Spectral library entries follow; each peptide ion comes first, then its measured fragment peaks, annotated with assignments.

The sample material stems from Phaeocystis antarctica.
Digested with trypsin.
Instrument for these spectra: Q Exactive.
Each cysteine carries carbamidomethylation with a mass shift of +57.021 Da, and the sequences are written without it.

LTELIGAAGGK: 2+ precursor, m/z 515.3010
	[86.097]=999 = imm L/I
	[72.081]=475
	[129.102]=375 = y1-H2O
	[472.285]=246
	[84.081]=226 = imm K-NH3
	[175.119]=212
	[110.072]=165
	[187.143]=153 = a2
	[120.081]=147
	[133.043]=142
	[147.112]=140 = y1
	[460.251]=131 = y6
	[130.086]=127 = y1-NH3
	[197.128]=124 = b2-H2O
	[136.075]=121
	[102.055]=120 = imm E
	[84.045]=115 = imm E-H2O
	[686.389]=113
	[385.254]=111
	[215.138]=109 = b2
	[74.060]=105 = imm T
	[573.336]=95 = y7
	[104.053]=84
	[101.071]=83
	[571.353]=82
	[343.105]=79
	[367.124]=76
	[142.122]=68
	[815.471]=64
	[183.075]=63
	[332.191]=61 = y4
	[261.155]=58 = y3
	[204.133]=58 = y2
	[697.355]=56
	[92.014]=55
	[173.128]=54
	[155.081]=51
	[201.122]=51
	[240.133]=50
	[458.131]=49
	[326.169]=48 = b3-H2O
	[165.068]=46
	[157.132]=45
	[231.097]=45
	[185.090]=37
	[185.164]=27
	[276.063]=26
	[185.127]=26
	[159.076]=26
	[403.229]=25 = y5
	[761.365]=25
	[187.070]=25
	[347.138]=24
	[169.132]=24
	[344.181]=24 = b3
	[200.102]=24 = int. GAA
	[213.158]=23
	[152.106]=23
	[187.107]=22 = y2-NH3
	[209.104]=21
	[116.070]=21
	[169.097]=20
	[143.117]=20
	[816.453]=20
Confidence: 99%

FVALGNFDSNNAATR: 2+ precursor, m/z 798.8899
	[288.202]=999
	[120.081]=973 = imm F
	[1166.518]=839 = y11
	[247.144]=556 = b2
	[219.149]=502 = a2
	[318.181]=466 = b3
	[848.381]=370 = y8
	[175.119]=368 = y1
	[129.102]=303
	[733.355]=298 = y7
	[136.076]=286
	[438.152]=243
	[1279.601]=238 = y12
	[1350.659]=227
	[262.140]=224
	[147.113]=199
	[995.462]=183 = y9
	[725.398]=153
	[185.129]=148 = int. AL
	[157.134]=147 = int. AL-CO
	[1109.497]=146 = y10
	[130.086]=146
	[437.158]=136
	[228.136]=135
	[444.283]=129
	[171.113]=129 = int. VA
	[110.072]=82
	[199.180]=82
	[235.108]=76
	[239.107]=76
	[173.092]=75 = int. AT
	[291.083]=74
	[966.385]=73
	[197.129]=71
	[274.123]=71
	[143.082]=70 = int. AA
	[244.130]=69 = int. AAT
	[226.119]=69 = int. AAT-H2O
	[158.093]=65 = y1-NH3
	[299.171]=64
	[258.145]=63
	[186.089]=62 = int. NA
	[202.082]=61 = int. SN
	[410.158]=61
	[403.162]=61
	[201.123]=61
	[1332.638]=60 = y13-H2O
	[361.209]=60
	[155.081]=60 = int. AT-H2O
	[511.263]=59
	[532.283]=59 = y5
	[229.118]=57
	[1038.542]=57
	[246.127]=56
	[185.165]=55
	[1039.504]=55
	[133.043]=51
	[120.089]=51
	[173.130]=49
	[242.151]=49 = int. ALG
	[249.163]=49
	[554.275]=48
	[254.150]=48
	[243.135]=47
Confidence: 99%